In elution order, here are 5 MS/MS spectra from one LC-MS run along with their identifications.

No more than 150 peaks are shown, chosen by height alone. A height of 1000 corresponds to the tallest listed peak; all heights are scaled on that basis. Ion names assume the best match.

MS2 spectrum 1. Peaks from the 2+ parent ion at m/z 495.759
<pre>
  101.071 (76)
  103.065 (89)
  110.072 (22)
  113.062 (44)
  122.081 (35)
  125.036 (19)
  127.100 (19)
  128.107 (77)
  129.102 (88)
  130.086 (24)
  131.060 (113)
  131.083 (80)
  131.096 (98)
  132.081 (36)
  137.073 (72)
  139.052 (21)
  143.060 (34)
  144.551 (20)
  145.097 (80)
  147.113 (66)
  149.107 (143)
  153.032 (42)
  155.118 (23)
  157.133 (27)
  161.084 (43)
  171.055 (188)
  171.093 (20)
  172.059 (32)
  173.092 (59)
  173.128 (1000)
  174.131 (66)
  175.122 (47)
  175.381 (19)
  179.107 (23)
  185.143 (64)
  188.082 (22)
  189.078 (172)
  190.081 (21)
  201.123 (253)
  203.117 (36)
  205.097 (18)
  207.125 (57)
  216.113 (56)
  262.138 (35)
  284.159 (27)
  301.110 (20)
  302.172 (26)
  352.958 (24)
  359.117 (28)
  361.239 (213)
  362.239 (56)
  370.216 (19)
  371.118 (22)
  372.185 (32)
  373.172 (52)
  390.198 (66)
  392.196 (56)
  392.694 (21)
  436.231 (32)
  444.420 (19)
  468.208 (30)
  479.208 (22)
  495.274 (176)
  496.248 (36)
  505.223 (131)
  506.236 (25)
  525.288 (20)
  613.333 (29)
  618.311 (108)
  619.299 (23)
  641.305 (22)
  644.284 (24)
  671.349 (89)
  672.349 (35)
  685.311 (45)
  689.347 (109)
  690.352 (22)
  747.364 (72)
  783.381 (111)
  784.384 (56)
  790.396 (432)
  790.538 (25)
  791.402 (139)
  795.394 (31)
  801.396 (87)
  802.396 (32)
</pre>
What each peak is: 101.071 (Imm-Q), 129.102 (y1-H2O), 130.086 (y1-NH3), 145.097 (int(TA-CO)), 147.113 (y1), 173.092 (int(TA)), 173.128 (a2), 174.131 (a2 isotope), 201.123 (b2), 262.138 (y2), 284.159 (b3-H2O), 302.172 (b3), 372.185 (y3-H2O), 373.172 (y3-NH3), 390.198 (y3), 436.231 (y8-H2O^2), 505.223 (y4), 618.311 (y5), 689.347 (y6), 690.352 (y6 isotope), 790.396 (y7), 791.402 (y7 isotope)
Hits:
1. TVTAIDQDK [99%]
Explained intensity: 47%; Source protein: NAD(P)-binding domain-containing protein (LOC112280537, A0A2K1KST9); Location: 287-295; Taxon: Physcomitrium patens

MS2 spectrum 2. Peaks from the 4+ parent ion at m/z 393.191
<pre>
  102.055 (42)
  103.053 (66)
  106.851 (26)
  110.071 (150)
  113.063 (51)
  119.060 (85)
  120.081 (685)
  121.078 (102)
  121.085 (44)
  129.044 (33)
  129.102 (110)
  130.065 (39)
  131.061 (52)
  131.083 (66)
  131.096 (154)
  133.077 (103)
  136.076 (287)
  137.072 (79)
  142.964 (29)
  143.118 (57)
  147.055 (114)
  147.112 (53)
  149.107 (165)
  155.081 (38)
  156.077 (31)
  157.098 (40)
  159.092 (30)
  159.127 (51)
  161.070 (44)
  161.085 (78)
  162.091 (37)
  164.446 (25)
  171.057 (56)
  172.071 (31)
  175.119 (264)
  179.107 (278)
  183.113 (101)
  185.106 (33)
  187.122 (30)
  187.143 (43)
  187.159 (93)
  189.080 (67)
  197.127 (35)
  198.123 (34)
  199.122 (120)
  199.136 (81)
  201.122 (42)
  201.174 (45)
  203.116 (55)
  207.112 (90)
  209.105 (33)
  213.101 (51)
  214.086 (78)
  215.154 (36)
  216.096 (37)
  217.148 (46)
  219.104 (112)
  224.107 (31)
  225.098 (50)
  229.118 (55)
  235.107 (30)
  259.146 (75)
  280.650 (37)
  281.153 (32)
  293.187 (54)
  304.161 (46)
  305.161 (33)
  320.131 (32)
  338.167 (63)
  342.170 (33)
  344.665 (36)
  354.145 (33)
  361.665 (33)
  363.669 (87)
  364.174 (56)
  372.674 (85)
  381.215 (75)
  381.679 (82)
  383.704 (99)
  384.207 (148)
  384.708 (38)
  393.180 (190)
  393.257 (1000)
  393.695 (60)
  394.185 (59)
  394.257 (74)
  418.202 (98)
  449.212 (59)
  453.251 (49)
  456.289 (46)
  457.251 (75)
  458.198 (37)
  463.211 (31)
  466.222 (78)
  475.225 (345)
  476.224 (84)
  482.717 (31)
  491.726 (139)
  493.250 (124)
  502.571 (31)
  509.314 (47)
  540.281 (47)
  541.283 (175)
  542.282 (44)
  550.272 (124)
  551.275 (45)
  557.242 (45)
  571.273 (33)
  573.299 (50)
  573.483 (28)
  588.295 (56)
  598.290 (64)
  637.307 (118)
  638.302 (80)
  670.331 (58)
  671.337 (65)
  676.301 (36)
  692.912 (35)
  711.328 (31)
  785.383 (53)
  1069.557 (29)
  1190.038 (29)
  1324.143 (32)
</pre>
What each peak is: 102.055 (Imm-E), 110.071 (Imm-H), 136.076 (Imm-Y), 175.119 (y1), 209.105 (b2), 304.161 (y2), 320.131 (b3-H2O), 338.167 (b6^2), 372.674 (b7-H2O^2), 381.679 (b7^2), 418.202 (y3), 458.198 (y4-NH3), 463.211 (b8^2), 475.225 (y4), 476.224 (y4 isotope), 482.717 (b9-H2O^2), 491.726 (b9^2), 571.273 (y5-NH3), 588.295 (b5)
Hits:
1. HAEHISSYGLGNER [99%]
Explained intensity: 19%; Source protein: glutamine synthetase (LOC112272978, A0A2K1IW72); Location: 349-362; Taxon: Physcomitrium patens

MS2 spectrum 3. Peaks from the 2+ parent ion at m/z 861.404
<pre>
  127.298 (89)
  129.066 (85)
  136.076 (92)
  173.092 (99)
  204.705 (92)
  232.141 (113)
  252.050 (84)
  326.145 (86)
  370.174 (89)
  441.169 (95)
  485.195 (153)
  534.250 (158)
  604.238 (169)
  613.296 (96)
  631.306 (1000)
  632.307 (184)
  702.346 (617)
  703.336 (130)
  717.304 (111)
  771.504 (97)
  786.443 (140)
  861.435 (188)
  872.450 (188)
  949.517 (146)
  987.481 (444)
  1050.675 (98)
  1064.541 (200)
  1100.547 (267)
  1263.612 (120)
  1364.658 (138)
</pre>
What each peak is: 129.066 (b2), 136.076 (Imm-Y), 370.174 (int(PGGSA)), 441.169 (b6-H2O), 485.195 (int(PGGSAD)), 534.250 (y6), 604.238 (b7-H2O), 613.296 (y7-H2O), 631.306 (y7), 632.307 (y7 isotope), 702.346 (y8), 872.450 (y10), 987.481 (y11), 1100.547 (y12), 1263.612 (y13), 1364.658 (y14)
Hits:
1. GADGGTYIDAVAPGGSADK [99%]
Explained intensity: 70%; Source protein: PDZ domain-containing protein (LOC112272708, A0A2K1IYJ7); Location: 106-124; Taxon: Physcomitrium patens

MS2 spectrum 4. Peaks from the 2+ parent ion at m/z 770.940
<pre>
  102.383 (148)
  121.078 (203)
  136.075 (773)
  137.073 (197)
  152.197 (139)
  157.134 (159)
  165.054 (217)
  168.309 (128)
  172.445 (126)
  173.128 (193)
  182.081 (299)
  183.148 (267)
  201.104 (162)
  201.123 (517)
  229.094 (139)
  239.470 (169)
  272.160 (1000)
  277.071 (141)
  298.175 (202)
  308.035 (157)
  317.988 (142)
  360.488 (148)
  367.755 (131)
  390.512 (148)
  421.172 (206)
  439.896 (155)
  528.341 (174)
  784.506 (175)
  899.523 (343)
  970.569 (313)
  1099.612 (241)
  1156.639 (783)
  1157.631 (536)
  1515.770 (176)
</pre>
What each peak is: 173.128 (a2), 201.123 (b2), 272.160 (b3), 784.506 (y8), 970.569 (y10), 1099.612 (y11), 1156.639 (y12)
Hits:
1. SLAIGEADVALVVGAR [90%]
Explained intensity: 36%; Source protein: 2-hydroxyacyl-CoA lyase (LOC112279961, A9TV75); Location: 276-291; Taxon: Physcomitrium patens

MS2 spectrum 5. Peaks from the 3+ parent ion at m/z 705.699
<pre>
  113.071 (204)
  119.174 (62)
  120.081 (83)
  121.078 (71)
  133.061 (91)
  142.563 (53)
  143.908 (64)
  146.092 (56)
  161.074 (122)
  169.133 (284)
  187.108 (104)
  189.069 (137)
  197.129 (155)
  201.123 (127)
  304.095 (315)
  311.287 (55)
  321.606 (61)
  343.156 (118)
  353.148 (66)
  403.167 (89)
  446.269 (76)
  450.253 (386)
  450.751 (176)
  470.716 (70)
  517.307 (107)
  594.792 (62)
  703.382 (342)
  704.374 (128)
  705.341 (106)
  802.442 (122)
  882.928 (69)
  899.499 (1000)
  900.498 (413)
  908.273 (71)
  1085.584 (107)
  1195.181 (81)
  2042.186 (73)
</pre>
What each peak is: 161.074 (a2), 169.133 (int(VP-CO)), 187.108 (int(SV)), 189.069 (b2), 197.129 (int(VP)), 201.123 (int(LS)), 304.095 (b3), 403.167 (b4), 446.269 (y4), 450.253 (y9^2), 450.751 (y9^2 isotope), 517.307 (y5), 703.382 (y7), 802.442 (y8), 899.499 (y9), 900.498 (y9 isotope), 1085.584 (y11)
Hits:
1. GMDVVDTGAALSVPVGEATLGR [90%]
Explained intensity: 71%; Source protein: ATP synthase subunit beta, chloroplastic (atpB, P80658); Location: 88-109; Taxon: Physcomitrium patens

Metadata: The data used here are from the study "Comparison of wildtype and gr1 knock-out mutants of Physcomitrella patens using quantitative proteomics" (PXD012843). The sample was obtained from Physcomitrium patens. Conditions of this sample: material: protonema; treatment: low light; mixed genotypes: wild type background (plastid roGFP2 sensor line) and gr1 knockout. Protease used: trypsin. These are HCD spectra acquired on Q Exactive.